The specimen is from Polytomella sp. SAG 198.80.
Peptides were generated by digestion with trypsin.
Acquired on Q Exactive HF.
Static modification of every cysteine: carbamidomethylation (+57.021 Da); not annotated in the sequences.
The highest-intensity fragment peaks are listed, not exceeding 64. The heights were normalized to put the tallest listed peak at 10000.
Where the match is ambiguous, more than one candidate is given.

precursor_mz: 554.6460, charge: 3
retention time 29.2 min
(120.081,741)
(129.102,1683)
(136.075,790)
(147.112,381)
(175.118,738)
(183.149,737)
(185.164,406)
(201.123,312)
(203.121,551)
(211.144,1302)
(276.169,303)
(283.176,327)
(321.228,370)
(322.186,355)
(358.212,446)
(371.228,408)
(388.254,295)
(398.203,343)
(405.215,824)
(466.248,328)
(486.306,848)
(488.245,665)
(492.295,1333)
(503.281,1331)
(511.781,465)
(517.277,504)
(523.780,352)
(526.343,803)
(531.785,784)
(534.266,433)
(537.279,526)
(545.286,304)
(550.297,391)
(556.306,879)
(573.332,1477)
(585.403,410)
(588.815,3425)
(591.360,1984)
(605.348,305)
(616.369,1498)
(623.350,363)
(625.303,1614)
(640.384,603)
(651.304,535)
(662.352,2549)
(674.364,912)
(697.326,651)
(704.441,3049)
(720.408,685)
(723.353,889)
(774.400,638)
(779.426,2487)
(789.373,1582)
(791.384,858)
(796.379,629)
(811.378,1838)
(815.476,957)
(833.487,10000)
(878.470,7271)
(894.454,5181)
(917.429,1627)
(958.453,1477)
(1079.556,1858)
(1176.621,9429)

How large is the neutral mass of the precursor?
With 1.00728 as the proton mass, (m/z − 1.00728) × 3 = 1660.916 Da.

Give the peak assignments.
  147.112 y(1)
  388.254 y(3)
  503.281 y(4)
  616.369 y(5)
  779.426 y(6)
  894.454 y(7)
  511.781 y(8)++
  1176.621 y(10)
  588.815 y(10)++
  662.352 y(11)++
  486.306 b(4)
  640.384 b(6)
  523.780 b(9)++
  129.102 y(1)-H2O
  371.228 y(3)-NH3
  321.228 b(3)-H2O
  283.176 b(5)-H2O++
  623.350 b(6)-NH3
  358.212 PLF internal
  398.203 PGKD internal
  120.081 Imm-F
  136.075 Imm-Y

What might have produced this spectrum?
KPLFPGKDYLDQLK
Confidence: 99%